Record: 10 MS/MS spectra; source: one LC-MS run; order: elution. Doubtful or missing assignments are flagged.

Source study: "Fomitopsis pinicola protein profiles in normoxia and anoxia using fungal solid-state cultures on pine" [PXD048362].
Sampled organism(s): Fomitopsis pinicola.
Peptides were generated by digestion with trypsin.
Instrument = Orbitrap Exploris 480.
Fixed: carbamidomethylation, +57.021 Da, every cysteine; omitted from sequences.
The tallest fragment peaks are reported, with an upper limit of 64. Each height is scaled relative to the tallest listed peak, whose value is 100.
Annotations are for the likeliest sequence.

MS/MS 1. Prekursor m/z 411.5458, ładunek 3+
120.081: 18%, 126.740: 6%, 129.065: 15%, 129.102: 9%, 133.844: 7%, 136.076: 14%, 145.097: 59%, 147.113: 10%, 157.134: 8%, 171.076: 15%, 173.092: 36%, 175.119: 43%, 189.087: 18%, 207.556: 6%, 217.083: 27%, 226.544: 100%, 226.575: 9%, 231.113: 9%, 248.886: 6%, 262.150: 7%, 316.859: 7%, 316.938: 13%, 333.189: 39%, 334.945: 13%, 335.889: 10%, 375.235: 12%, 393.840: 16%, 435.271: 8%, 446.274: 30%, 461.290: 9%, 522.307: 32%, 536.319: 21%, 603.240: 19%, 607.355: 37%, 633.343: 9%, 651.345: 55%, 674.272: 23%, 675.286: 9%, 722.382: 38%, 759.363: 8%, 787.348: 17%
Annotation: y1 +R = 175.119 | y3 +GT = 333.189 | y4 +L = 446.274 | b2 +DT = 217.083 | b5 +RDD = 603.240 | b6 +A = 674.272 | b7 +L = 787.348 | a2 = 189.087 | a7 = 759.363
Best hit: DTRDDALLGTR
ID confidence: firm, 99%
Chemical formula: C49H85N17O20
Theoretical neutral mass: 1231.6157 Da
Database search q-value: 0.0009
Further peaks fit a co-eluting peptide: TAEFLSR [z=2] - b2 = 173.092 | y2 = 262.150 | y3 = 375.235 | y4 = 522.307 | y5 = 651.345 | y6 = 722.382

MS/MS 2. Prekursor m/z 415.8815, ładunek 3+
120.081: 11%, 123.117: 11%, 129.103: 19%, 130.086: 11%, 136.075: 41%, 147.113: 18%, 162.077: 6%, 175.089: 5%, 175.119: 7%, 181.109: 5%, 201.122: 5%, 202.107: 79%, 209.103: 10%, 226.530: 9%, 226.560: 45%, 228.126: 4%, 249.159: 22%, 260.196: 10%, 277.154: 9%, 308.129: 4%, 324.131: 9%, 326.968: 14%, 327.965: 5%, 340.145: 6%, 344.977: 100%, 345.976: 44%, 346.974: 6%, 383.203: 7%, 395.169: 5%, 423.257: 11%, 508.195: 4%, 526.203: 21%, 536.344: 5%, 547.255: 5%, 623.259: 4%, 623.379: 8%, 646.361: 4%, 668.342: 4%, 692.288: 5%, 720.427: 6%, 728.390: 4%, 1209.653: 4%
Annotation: y1 +K = 147.113 | y2 +I = 260.196 | y3 +Y = 423.257 | y4 +L = 536.344 | y5 +S = 623.379 | y6 +P = 720.427 | b3 +MAH = 340.145 | b5 +AD = 526.203 | b6 +P = 623.259 | y1-H2O = 129.103 | y1-NH3 = 130.086 | b5-H2O = 508.195 | b7-H2O = 692.288 | a2 = 175.089 | internal HAD = 324.131 | internal AHAD = 395.169 | imm. Y = 136.075
Best hit: MAHADPSLYIK
ID confidence: firm, 99%
Chemical formula: C56H88N14O16S
Theoretical neutral mass: 1244.6223 Da
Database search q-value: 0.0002

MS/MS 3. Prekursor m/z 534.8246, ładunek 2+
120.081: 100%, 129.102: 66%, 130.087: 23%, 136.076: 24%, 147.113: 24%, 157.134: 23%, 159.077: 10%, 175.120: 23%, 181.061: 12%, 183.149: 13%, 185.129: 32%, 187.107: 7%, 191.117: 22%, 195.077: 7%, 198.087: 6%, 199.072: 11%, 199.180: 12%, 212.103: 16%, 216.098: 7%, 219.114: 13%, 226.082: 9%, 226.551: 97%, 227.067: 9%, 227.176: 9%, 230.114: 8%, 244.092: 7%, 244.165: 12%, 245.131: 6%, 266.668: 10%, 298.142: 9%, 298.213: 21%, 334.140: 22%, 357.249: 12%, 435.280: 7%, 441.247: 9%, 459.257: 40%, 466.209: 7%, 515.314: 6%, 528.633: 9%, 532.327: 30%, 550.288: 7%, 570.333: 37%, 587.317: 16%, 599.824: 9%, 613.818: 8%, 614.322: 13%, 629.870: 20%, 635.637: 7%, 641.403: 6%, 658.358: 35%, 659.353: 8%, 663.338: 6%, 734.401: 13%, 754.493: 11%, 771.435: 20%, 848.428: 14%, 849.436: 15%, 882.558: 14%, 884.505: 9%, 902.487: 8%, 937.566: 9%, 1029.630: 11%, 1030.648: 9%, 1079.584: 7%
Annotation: y1 +K = 147.113 | y5 = 459.257 | y7 +GA = 587.317 | y8 +A = 658.358 | y9 +L = 771.435 | b2 +AL = 185.129 | b3 +L = 298.213 | y1-H2O = 129.102 | y1-NH3 = 130.087 | y2-NH3 = 187.107 | y5-H2O = 441.247 | a2 = 157.134 | internal GTG-H2O = 198.087 | internal GTG = 216.098
Best hit: ALLLAGAPGTGK
ID confidence: firm, 99%
Chemical formula: C48H85N13O14
Theoretical neutral mass: 1067.6339 Da
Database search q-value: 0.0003

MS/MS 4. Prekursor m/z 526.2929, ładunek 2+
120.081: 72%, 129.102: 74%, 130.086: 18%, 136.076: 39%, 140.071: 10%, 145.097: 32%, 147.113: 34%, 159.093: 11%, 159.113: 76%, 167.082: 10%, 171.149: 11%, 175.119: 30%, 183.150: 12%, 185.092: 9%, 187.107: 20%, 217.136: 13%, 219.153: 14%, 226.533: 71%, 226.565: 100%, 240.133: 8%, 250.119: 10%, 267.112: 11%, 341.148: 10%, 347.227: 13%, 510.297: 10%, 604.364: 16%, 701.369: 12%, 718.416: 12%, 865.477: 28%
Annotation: y1 +K = 147.113 | y3 +SI = 347.227 | y6 +ASV = 604.364 | y7 +N = 718.416 | y8 +F = 865.477 | b2 +SV = 187.107 | y1-H2O = 129.102 | y1-NH3 = 130.086 | y7-NH3 = 701.369 | a2 = 159.113 | imm. F = 120.081
Best hit: SVFNASVSIK
ID confidence: firm, 99%
Chemical formula: C47H78N12O15
Theoretical neutral mass: 1050.5710 Da
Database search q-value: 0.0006

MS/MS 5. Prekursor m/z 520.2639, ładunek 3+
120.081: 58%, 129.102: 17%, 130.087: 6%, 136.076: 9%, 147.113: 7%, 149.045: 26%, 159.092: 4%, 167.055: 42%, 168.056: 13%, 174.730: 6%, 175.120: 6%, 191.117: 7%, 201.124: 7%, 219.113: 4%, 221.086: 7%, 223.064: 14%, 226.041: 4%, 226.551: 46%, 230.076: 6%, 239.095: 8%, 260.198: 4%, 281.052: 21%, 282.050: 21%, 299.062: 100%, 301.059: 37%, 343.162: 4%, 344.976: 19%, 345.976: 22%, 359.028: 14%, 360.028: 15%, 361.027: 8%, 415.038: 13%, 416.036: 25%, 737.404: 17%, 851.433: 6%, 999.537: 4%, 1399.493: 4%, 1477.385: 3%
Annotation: y1 +R = 175.120 | y6 = 737.404 | y7 +N = 851.433 | b2 +FA = 219.113 | a2 = 191.117 | imm. F = 120.081
Best hit: FANDLFNPTNIHR
ID confidence: good, 90%
Chemical formula: C70H103N21O20
Theoretical neutral mass: 1557.7688 Da
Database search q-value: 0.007

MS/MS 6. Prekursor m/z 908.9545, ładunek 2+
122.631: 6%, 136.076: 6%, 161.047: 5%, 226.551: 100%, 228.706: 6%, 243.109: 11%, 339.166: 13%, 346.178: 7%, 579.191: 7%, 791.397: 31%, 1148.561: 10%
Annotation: y7 = 791.397 | y10 +DEI = 1148.561 | b2 +QN = 243.109 | b3-NH3 = 339.166
Best hit: QNIAEIDEIPSTVEMK
ID confidence: tentative, 60%
Alternatives: something unlisted (tentative, 40%)

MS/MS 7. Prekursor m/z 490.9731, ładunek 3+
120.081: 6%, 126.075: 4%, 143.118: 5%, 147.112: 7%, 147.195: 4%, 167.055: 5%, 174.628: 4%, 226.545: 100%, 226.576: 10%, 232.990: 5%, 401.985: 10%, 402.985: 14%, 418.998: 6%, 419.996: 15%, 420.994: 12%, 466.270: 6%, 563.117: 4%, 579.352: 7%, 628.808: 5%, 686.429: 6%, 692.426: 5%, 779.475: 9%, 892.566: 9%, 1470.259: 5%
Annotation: y1 +K = 147.112 | y4 +VGY = 466.270 | y5 +L = 579.352 | y6 +L = 692.426 | y12^2+ = 686.429 | b7 = 779.475 | b8 +L = 892.566
Best hit: VIRPLEALLVGYK
ID confidence: good, 90%
Chemical formula: C70H119N17O17
Theoretical neutral mass: 1469.8970 Da
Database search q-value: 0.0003

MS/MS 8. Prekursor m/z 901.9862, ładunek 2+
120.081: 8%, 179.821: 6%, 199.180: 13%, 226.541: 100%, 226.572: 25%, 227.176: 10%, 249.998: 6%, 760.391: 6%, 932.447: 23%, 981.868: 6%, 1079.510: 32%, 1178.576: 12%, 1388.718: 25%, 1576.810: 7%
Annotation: y7 = 760.391 | y9 +GD = 932.447 | y10 +F = 1079.510 | y11 +V = 1178.576 | y13 +PL = 1388.718 | y15 +TS = 1576.810 | b2 +IL = 227.176 | a2 = 199.180 | imm. F = 120.081
Best hit: ILTSPLVFGDEIGSQAR
ID confidence: good, 90%
Chemical formula: C80H131N21O26
Theoretical neutral mass: 1801.9574 Da
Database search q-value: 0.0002

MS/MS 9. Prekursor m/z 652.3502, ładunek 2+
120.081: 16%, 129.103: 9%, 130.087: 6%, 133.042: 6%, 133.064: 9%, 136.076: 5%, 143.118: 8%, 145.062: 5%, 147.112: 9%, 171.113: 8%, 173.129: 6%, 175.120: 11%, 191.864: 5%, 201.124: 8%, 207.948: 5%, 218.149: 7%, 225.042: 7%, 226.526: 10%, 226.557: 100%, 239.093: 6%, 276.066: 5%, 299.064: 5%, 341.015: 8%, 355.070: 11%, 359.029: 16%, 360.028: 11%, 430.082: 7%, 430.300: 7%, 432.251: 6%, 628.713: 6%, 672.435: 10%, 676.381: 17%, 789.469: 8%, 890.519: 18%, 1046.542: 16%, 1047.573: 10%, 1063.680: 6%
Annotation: y1 +K = 147.112 | y2 +A = 218.149 | y4 +VI = 430.300 | y6 +LE = 672.435 | y9 +DCV = 1046.542 | b2 +SG = 145.062 | y1-H2O = 129.103 | y1-NH3 = 130.087 | y2-NH3 = 201.124 | imm. C(cam) = 133.042
Best hit: SGLDCVLEVIAK
ID confidence: firm, 99%
Chemical formula: C56H98N14O19S
Theoretical neutral mass: 1302.6853 Da
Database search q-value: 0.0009

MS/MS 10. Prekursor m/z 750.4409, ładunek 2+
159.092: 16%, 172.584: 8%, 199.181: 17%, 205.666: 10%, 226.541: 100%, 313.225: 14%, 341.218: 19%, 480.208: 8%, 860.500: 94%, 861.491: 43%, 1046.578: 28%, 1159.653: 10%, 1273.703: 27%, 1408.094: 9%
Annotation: y8 = 860.500 | y9 +W = 1046.578 | y10 +L = 1159.653 | y12 +GG = 1273.703 | b4 = 341.218 | a2 = 199.181 | a4 = 313.225 | imm. W = 159.092
Best hit: ILGGLWPVYGGIVR
ID confidence: good, 90%
Chemical formula: C73H114N18O16
Theoretical neutral mass: 1498.8660 Da
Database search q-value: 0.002